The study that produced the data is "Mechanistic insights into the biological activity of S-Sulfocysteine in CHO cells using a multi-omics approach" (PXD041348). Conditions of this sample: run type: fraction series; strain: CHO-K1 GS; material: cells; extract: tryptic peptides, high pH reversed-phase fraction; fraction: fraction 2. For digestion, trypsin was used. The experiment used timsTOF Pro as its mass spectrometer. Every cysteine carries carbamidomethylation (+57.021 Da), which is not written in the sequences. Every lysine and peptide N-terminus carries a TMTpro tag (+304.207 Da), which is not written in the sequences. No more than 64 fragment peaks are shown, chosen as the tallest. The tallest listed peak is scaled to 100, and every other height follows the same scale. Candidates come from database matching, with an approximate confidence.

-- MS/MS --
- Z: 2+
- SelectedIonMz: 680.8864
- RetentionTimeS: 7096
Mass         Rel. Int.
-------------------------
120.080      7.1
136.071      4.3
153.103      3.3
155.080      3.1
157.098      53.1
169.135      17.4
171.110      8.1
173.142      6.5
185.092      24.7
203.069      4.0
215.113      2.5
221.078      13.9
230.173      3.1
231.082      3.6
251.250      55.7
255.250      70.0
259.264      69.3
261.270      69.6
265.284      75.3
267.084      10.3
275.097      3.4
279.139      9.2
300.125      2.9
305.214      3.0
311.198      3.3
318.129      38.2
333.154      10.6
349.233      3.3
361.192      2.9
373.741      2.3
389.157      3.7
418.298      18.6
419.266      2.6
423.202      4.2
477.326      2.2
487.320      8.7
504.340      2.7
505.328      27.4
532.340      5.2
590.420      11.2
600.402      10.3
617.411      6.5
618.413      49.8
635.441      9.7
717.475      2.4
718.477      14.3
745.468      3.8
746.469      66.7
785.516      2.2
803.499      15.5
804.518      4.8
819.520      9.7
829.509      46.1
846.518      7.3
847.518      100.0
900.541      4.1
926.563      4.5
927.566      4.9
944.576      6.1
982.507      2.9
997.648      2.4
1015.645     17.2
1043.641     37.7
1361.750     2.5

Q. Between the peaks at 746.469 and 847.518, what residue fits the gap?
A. They sit 101.049 apart, and that matches threonine (T) (residue mass 101.048).

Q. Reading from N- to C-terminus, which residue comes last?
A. D (aspartate).

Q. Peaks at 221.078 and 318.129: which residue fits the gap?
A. Subtraction gives 97.051, which matches the residue mass of proline (P) (97.053).

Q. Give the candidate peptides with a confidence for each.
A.
#1 LSLQTPVPSD (0.99)

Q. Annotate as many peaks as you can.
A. PS-CO internal 157.098, PS internal 185.092, y2-H2O+ 203.069, y2+ 221.078, intact tag 305.214, y3+ 318.129, b1+ 418.298, b2-H2O+ 487.320, b2+ 505.328, a3+ 590.420, b3-H2O+ 600.402, b3+ 618.413, a4+ 718.477, b4+ 746.469, a5+ 819.520, b5-H2O+ 829.509, b5+ 847.518, b6-H2O+ 926.563, b6-H2O+ M+1 927.566, b6+ 944.576, a7+ 1015.645, b7+ 1043.641